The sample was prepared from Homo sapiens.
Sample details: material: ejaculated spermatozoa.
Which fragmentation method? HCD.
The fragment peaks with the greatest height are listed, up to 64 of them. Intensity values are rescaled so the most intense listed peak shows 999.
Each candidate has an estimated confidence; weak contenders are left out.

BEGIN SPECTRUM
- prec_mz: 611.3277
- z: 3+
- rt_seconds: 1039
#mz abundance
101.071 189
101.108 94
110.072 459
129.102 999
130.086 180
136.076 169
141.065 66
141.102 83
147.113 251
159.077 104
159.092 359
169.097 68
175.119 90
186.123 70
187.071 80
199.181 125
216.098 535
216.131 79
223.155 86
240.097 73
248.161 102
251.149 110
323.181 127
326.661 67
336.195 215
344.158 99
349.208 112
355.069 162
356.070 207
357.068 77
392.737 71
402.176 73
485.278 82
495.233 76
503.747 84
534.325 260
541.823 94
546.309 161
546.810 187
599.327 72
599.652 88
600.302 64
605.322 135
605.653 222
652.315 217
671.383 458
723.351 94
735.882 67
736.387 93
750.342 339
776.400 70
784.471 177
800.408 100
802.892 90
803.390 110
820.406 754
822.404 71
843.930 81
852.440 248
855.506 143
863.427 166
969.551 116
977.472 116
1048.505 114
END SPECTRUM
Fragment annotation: {"imm. Q": 101.071, "a1": 101.108, "imm. H": 110.072, "imm. Y": 136.076, "y3-H2O++": 159.092, "internal SQ": 216.098, "internal LH-CO": 223.155, "internal LH": 251.149, "y6++": 336.195, "internal SQQ": 344.158, "y7++": 392.737, "y9++": 485.278, "y5": 534.325, "y10++": 541.823, "y11++": 599.327, "parent-H2O+++": 605.322, "parent-NH3+++": 605.653, "y6": 671.383, "y13-H2O++": 735.882, "y13-NH3++": 736.387, "b6": 750.342, "y7": 784.471, "y14-NH3++": 800.408, "y15-NH3++": 843.930, "y15++": 852.440, "y8": 855.506, "b7": 863.427, "y9": 969.551, "b8": 977.472, "b9": 1048.505}
Suggested sequence: KSQQYDLNALHKATKS (99%)
PTMs: none
Matched intensity: 51%
Protein: Semenogelin-2 (SEMG2, Q02383)
Residues: 81-96
Protein's organism: Homo sapiens
Neutral mass: 1830.961 Da